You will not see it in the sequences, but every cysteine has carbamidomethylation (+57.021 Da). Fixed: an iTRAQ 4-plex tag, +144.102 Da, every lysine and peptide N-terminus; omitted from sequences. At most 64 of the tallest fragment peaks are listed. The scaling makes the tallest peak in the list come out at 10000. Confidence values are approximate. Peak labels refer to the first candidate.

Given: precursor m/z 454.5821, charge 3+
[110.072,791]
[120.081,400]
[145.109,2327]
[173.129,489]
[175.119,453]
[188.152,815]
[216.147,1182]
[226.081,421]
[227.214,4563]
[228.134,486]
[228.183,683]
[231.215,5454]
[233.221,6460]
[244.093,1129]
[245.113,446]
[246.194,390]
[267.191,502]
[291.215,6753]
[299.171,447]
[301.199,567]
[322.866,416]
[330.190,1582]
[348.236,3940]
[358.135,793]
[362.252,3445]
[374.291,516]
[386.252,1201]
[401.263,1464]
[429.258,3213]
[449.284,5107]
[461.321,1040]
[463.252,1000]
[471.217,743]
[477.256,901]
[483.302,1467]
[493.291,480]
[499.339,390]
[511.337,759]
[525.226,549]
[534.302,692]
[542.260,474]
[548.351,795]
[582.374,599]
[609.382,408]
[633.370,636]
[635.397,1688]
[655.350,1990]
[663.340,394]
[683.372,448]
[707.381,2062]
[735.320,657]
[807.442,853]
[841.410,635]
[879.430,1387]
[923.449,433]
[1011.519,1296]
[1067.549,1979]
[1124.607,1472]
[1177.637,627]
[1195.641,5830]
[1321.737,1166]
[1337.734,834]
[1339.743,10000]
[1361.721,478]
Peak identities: 291.215 [y1 +K]; 362.252 [y2 +A]; 493.291 [y3 +M]; 216.147 [b1 +A]; 330.190 [b2 +N]; 429.258 [b3 +V]; 188.152 [a1]; 401.263 [a3]; 145.109 [whole tag]
ID: ANVPLDDMAK
Confidence: very strong, 99%
Modified residues: only the fixed ones | Elemental formula: C53[13C]6H100N14[15N]2O18S | Monoisotopic mass: 1360.7264 Da | Precursor error: -1.4 ppm | Stretches of unproven order: P4-D7

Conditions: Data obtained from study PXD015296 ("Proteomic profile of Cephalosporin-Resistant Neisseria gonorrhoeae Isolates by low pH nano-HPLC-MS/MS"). Sample from Neisseria gonorrhoeae. Sample conditions: material: cells; medium: GC agar; time: 20 h growth; extract: whole-cell lysate, tryptic peptides; itraq channels: reference strain ATCC 49226 (114) and three cephalosporin-resistant clinical isolates (115, 116, 117). The protease here was trypsin. Run on Q Exactive.